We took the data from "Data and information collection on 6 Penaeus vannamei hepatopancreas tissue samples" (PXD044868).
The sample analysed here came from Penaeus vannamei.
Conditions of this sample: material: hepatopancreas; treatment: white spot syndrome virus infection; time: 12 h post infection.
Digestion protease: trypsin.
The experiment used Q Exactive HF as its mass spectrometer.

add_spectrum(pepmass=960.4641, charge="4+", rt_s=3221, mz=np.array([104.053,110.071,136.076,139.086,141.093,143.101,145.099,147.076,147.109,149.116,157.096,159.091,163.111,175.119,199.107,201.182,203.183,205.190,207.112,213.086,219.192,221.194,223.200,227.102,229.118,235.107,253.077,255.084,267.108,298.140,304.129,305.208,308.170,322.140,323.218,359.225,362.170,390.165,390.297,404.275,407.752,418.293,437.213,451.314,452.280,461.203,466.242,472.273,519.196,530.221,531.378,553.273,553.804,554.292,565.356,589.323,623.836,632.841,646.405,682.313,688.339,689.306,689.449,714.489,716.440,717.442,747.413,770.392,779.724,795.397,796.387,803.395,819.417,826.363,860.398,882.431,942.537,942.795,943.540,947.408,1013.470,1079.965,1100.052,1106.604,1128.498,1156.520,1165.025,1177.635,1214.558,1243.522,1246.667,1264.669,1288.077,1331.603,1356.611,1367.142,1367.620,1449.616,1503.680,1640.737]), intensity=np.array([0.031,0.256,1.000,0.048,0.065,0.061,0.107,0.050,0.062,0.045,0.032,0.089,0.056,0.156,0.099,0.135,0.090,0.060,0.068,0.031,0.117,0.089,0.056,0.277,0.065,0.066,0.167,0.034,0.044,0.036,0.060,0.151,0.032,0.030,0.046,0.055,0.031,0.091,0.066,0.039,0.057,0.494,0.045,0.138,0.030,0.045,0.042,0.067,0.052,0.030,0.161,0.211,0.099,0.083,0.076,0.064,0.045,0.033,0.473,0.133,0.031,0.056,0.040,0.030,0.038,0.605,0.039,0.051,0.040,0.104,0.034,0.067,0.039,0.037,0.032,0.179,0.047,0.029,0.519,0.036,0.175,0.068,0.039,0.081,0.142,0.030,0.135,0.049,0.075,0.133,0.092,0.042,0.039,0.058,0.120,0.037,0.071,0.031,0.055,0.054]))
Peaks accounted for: M immonium = 104.053, H immonium = 110.071, Y immonium = 136.076, VG internal = 157.096, y1 = 175.119, PE-CO internal = 199.107, YA-CO internal = 207.112, PE internal = 227.102, LD internal = 229.118, YA internal = 235.107, HE internal = 267.108, APE internal = 298.140, YAS-H2O internal = 304.129, GIH internal = 308.170, YAS internal = 322.140, PEY internal = 390.165, a1 = 390.297, b1 = 418.293, GIHE internal = 437.213, APEY internal = 461.203, y3 = 466.242, HEHD internal = 519.196, b2 = 531.378, b3 = 646.405, a4 = 689.449, b4 = 717.442, b22 3+ = 942.795, b6 = 943.540, y8 = 1013.470, y17 2+ = 1079.965, b17 2+ = 1100.052, b7 = 1106.604, y9 = 1128.498, y19-NH3 2+ = 1156.520, y19 2+ = 1165.025, b8 = 1177.635, y20 2+ = 1214.558, y10 = 1243.522, b9-H2O = 1246.667, b9 = 1264.669, y21 2+ = 1288.077, y22 2+ = 1331.603, y11 = 1356.611, y12 = 1503.680, y13 = 1640.737
Sequence: [iTRAQ8plex]-ILDAPEYASFVGIHEHDHFLDDM[Oxidation]SLEAYQR
Confidence: 0.99
Not ruled out: nothing close
Calculated mass: 3837.8251 Da; Matched intensity: 63%; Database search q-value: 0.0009; Taxon: Penaeus vannamei; Neutral mass: 3837.827 Da; Order not fixed by the main ion series: P5-E6, G12-I13, H14-D17, M23-A27, Y28-Q29